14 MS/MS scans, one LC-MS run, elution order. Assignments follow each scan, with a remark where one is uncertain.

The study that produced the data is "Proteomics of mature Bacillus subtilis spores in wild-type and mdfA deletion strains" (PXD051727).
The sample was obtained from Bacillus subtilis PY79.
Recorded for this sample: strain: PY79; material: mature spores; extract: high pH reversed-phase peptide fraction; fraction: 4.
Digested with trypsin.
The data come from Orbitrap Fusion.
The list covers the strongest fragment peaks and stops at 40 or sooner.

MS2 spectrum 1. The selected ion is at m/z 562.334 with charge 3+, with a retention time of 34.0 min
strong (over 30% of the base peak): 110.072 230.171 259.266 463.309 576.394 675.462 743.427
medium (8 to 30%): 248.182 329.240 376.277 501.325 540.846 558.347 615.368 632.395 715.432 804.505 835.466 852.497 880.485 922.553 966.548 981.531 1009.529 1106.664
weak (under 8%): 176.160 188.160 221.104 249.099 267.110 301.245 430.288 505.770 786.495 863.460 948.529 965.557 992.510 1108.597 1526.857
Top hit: (tmt)-VTAGGQHEVLSK(tmt) with an M+1 precursor (confidence 99%)
PTMs: a TMT 6/10/11-plex tag on the N-terminus and a TMT 6/10/11-plex tag on K12
Intensity explained: 68%
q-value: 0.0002
Source protein: Uncharacterized oxidoreductase YurR (yurR, O32159)
Assignments: 110.072 imm. H; 230.171 whole tag; 249.099 internal HE-H2O; 267.110 internal HE; 301.245 a1; 329.240 b1; 376.277 y1; 430.288 b2; 463.309 y2; 501.325 b3; 558.347 b4; 576.394 y3; 615.368 b5; 675.462 y4; 715.432 a6; 743.427 b6; 786.495 y5-H2O; 804.505 y5; 852.497 a7; 863.460 b7-NH3; 880.485 b7; 981.531 a8; 992.510 b8-NH3; 1009.529 b8; 1108.597 b9

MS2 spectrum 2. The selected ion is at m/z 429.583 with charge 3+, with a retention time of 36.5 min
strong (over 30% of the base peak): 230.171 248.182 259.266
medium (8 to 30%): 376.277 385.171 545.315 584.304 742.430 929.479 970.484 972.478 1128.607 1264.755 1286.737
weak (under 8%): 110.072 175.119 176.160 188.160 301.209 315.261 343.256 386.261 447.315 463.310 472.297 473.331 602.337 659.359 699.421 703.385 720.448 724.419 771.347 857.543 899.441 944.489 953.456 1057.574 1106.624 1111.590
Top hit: unassigned

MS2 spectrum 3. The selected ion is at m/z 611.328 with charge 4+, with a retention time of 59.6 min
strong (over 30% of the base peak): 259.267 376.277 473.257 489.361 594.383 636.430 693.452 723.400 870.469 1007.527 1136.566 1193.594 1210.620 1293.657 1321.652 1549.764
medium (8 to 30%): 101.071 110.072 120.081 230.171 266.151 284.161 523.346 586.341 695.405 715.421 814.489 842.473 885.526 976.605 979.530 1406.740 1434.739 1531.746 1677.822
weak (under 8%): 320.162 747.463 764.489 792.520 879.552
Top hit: (tmt)-AGDLHFHEGQIDQQFLK(tmt) with an M+1 precursor (confidence 95%)
PTMs: a TMT 6/10/11-plex tag on the N-terminus and a TMT 6/10/11-plex tag on K17
Intensity explained: 73%
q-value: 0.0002
Source protein: Flavohemoprotein (hmp, P49852)
Assignments: 101.071 imm. Q; 110.072 imm. H; 120.081 imm. F; 230.171 whole tag; 376.277 y1; 473.257 b3; 489.361 y2; 586.341 b4; 636.430 y3; 695.405 a5; 723.400 b5; 747.463 y4-NH3; 764.489 y4; 842.473 a6; 870.469 b6; 979.530 a7; 1007.527 b7; 1136.566 b8; 1193.594 b9; 1293.657 a10; 1321.652 b10; 1406.740 a11; 1434.739 b11; 1531.746 b12-H2O; 1549.764 b12; 1677.822 b13

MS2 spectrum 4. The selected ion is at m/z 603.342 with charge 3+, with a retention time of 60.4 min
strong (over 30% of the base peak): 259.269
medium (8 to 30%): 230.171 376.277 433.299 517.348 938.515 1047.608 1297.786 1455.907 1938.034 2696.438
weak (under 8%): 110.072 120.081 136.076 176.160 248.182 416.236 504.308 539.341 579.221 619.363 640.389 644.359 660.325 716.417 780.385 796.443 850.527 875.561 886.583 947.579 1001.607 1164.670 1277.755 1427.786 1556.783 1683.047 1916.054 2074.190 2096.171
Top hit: (tmt)-EGPM(ox)LSPPLTYK(tmt) with an M+1 precursor (confidence 50%) or (tmt)-EGPM(ox)ISPPLTYK(tmt) with an M+1 precursor (confidence 50%)
Assignments for the first candidate: 136.076 imm. Y; 230.171 whole tag; 376.277 y1; 416.236 b2; 539.341 y2; 640.389 y3; 660.325 b4; 796.443 b6-CH4SO; 850.527 y5; 947.579 y6

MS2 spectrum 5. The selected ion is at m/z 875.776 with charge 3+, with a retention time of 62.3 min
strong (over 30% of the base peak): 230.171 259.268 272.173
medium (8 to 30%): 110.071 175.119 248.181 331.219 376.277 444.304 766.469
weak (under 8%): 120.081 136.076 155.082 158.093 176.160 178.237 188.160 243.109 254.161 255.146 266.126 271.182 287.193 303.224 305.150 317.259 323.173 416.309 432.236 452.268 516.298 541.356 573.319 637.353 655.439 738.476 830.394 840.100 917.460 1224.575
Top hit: (tmt)-TLPPQHQNQQPGFEYLMDPR (confidence 99%)
PTMs: a TMT 6/10/11-plex tag on the N-terminus
Intensity explained: 62%
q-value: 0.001
Source protein: Uncharacterized oxidoreductase YhxC (yhxC, P40397)
Assignments: 110.071 imm. H; 120.081 imm. F; 136.076 imm. Y; 155.082 internal PG; 158.093 y1-NH3; 175.119 y1; 230.171 whole tag; 243.109 internal QN; 254.161 y2-H2O; 255.146 y2-NH3; 266.126 internal QH; 272.173 y2; 303.224 a1; 323.173 internal PPQ; 331.219 b1; 416.309 a2; 444.304 b2; 452.268 b6^2; 516.298 b7^2; 541.356 b3; 573.319 b8^2; 637.353 b9^2; 738.476 a5; 766.469 b5; 1224.575 y10

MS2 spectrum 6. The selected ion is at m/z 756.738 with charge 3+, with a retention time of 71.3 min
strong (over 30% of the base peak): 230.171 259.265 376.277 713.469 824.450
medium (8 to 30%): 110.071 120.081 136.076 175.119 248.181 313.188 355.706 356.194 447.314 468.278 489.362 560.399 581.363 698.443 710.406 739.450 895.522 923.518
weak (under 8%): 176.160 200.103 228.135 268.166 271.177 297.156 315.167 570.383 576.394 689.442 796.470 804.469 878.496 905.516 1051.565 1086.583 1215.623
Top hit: (tmt)-THIENVYEFTDELAK(tmt) with an M+1 precursor (confidence 99%)
PTMs: a TMT 6/10/11-plex tag on the N-terminus and a TMT 6/10/11-plex tag on K15
Intensity explained: 55%
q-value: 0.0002
Source protein: Protein hit (hit, O07513)
Assignments: 110.071 imm. H; 120.081 imm. F; 136.076 imm. Y; 230.171 whole tag; 355.706 b4^2; 376.277 y1; 447.314 y2; 468.278 b2; 560.399 y3; 581.363 b3; 689.442 y4; 710.406 b4; 804.469 y5; 824.450 b5; 895.522 a6; 905.516 y6; 923.518 b6; 1086.583 b7; 1215.623 b8

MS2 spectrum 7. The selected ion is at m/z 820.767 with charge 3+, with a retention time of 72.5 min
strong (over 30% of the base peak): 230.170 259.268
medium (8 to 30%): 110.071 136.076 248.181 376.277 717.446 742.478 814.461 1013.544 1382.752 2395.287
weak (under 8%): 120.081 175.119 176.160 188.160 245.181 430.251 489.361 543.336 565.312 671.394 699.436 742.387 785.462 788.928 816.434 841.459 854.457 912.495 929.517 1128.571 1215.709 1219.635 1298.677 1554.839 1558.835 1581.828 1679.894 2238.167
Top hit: (tmt)-EAIRN(deam)GVTM(ox)LDTAYIYGIGR with an M+1 precursor (confidence 90%)
PTMs: a TMT 6/10/11-plex tag on the N-terminus, deamidation on N5 and oxidation on M9
Intensity explained: 37%
Source protein: Aldo-keto reductase IolS (iolS, P46336)
Assignments: 136.076 imm. Y; 175.119 y1; 230.170 whole tag; 430.251 b2; 543.336 b3; 565.312 y5; 699.436 b4; 814.461 b5; 841.459 y7; 854.457 b6-NH3; 912.495 y8; 1013.544 y9; 1128.571 y10; 1382.752 b11-CH4SO; 1554.839 b13-CH4SO; 1581.828 y15-CH4SO

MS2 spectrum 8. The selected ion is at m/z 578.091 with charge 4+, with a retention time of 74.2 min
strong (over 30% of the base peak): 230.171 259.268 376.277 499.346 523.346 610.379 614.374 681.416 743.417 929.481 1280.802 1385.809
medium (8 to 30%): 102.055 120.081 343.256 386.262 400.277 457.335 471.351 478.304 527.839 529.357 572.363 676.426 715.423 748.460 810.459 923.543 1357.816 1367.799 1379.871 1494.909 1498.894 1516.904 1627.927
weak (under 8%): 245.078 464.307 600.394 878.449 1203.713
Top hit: (tmt)-LGVDEADVK(tmt)LEASFK(tmt) with an M+1 precursor (confidence 99%)
PTMs: a TMT 6/10/11-plex tag on the N-terminus, a TMT 6/10/11-plex tag on K9 and a TMT 6/10/11-plex tag on K15
Intensity explained: 82%
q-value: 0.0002
Source protein: Acyl carrier protein (acpA, P80643)
Assignments: 102.055 imm. E; 120.081 imm. F; 230.171 whole tag; 245.078 internal DE; 343.256 b1; 376.277 y1; 400.277 b2; 457.335 internal VK(tmt); 471.351 a3; 499.346 b3; 523.346 y2; 572.363 internal DVK(tmt); 600.394 internal K(tmt)LE; 610.379 y3; 614.374 b4; 681.416 y4; 715.423 a5; 743.417 b5; 810.459 y5; 923.543 y6; 929.481 b7; 1280.802 y7; 1357.816 a9; 1367.799 b9-H2O; 1379.871 y8; 1385.809 b9; 1494.909 y9; 1498.894 b10; 1627.927 b11

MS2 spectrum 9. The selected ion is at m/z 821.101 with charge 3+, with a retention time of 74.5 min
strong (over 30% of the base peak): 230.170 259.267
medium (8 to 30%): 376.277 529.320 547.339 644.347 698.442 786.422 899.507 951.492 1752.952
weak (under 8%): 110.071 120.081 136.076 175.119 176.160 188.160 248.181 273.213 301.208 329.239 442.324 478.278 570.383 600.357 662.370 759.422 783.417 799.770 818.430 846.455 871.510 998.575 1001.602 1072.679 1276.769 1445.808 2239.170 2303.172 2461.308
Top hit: (tmt)-ALDN(deam)K(tmt)VM(ox)FDGSSIEGFVR with an M+1 precursor (confidence 85%)
PTMs: a TMT 6/10/11-plex tag on the N-terminus, deamidation on N4, a TMT 6/10/11-plex tag on K5 and oxidation on M7
Intensity explained: 33%
Source protein: Glutamine synthetase (glnA, P12425)
Assignments: 120.081 imm. F; 175.119 y1; 230.170 whole tag; 273.213 a1; 301.208 b1; 478.278 y4; 529.320 b3; 644.347 b4; 818.430 b11-H2O^2; 951.492 y9; 1001.602 b5; 1445.808 b9-CH4SO; 1752.952 y14-CH4SO

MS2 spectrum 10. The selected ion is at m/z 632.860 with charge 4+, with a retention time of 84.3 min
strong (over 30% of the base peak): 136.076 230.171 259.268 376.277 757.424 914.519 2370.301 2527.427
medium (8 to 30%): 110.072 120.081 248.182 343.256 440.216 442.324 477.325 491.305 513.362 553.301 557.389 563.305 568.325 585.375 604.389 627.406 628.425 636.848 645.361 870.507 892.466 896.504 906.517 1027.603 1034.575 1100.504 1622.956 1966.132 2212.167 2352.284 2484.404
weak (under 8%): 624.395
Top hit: (tmt)-AFDLTEGDTPIAEALK(tmt)K(tmt), carrying a sodium ion in place of a proton (+21.982 Da) at an undetermined site (confidence 40%)
Assignments: 120.081 imm. F; 230.171 whole tag; 376.277 y1; 563.305 b3; 1100.504 b8; 1622.956 y11; 1966.132 y14

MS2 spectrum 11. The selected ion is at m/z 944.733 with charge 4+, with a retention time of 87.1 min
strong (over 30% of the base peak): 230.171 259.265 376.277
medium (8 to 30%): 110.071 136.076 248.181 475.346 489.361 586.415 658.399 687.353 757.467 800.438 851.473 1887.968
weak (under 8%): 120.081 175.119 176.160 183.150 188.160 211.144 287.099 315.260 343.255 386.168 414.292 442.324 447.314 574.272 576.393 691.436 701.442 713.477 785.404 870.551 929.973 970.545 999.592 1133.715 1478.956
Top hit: (tmt)-AIWHGGFIYTM(ox)LEEGDRTEAVYVEDGVIK(tmt) with an M+3 precursor (confidence 60%)
Assignments: 110.071 imm. H; 120.081 imm. F; 136.076 imm. Y; 230.171 whole tag; 376.277 y1; 414.292 b2; 489.361 y2; 851.473 b6

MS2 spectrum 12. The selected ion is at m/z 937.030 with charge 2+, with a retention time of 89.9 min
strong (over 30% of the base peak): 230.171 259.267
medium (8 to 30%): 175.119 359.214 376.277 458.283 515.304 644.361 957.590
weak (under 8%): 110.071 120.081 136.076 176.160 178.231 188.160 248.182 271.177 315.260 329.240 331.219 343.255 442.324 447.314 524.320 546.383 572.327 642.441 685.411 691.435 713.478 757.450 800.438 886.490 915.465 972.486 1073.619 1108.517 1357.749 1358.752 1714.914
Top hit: (tmt)-IGN(deam)GLDDGVFLGPVIR with an M+1 precursor (confidence 65%)
Assignments: 120.081 imm. F; 175.119 y1; 230.171 whole tag; 271.177 y2-NH3; 315.260 a1; 343.255 b1; 515.304 b3; 524.320 y5-NH3; 572.327 b4; 685.411 b5; 800.438 b6; 915.465 b7; 957.590 y9; 972.486 b8; 1357.749 y13; 1358.752 y13+i

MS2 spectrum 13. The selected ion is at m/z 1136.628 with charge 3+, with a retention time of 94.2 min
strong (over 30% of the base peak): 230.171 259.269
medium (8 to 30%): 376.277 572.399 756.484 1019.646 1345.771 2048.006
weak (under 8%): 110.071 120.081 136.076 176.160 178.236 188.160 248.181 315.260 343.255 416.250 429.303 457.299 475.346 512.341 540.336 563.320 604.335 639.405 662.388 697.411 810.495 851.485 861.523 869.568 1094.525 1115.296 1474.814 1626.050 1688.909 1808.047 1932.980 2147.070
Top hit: (tmt)-LNM(ox)VPDAAEAVIEGPK(tmt)NEEILSSFK(tmt) with an M+3 precursor (confidence 80%) or (tmt)-LNM(ox)VPDAAEAVIEGPK(tmt)N(deam)EEILSSFK(tmt) with an M+2 precursor (confidence 10%)
Source protein: Putative dipeptidase YtjP (ytjP, O34944)
Assignments for the first candidate: 120.081 imm. F; 230.171 whole tag; 315.260 a1; 343.255 b1; 376.277 y1; 429.303 a2; 457.299 b2; 540.336 b3-CH4SO; 604.335 b3; 639.405 b4-CH4SO; 697.411 y4; 810.495 y5; 851.485 b6-CH4SO; 1688.909 b15-CH4SO

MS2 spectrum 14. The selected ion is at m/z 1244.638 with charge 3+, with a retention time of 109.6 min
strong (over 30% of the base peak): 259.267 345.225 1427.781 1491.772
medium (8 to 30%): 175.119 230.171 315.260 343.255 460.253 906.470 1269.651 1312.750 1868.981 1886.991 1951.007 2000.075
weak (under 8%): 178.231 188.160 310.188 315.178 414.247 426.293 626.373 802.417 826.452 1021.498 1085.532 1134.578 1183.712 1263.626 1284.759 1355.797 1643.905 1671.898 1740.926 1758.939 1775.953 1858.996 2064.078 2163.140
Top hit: (tmt)-LM(ox)AEAEK(tmt)EDPFSQLYLQEIDGFIEDGLR with an M+1 precursor (confidence 90%)
PTMs: a TMT 6/10/11-plex tag on the N-terminus, oxidation on M2 and a TMT 6/10/11-plex tag on K7
Intensity explained: 73%
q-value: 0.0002
Source protein: Spore coat protein I (cotI, O34656)
Assignments: 175.119 y1; 230.171 whole tag; 315.260 a1; 343.255 b1; 345.225 y3; 426.293 b2-CH4SO; 460.253 y4; 626.373 b4-CH4SO; 826.452 b6-CH4SO; 906.470 y8; 1021.498 y9; 1134.578 y10; 1183.712 b7-CH4SO; 1263.626 y11; 1312.750 b8-CH4SO; 1427.781 b9-CH4SO; 1491.772 b9; 1671.898 b11-CH4SO; 1758.939 b12-CH4SO; 1886.991 b13-CH4SO; 1951.007 b13; 2000.075 b14-CH4SO; 2064.078 b14; 2163.140 b15-CH4SO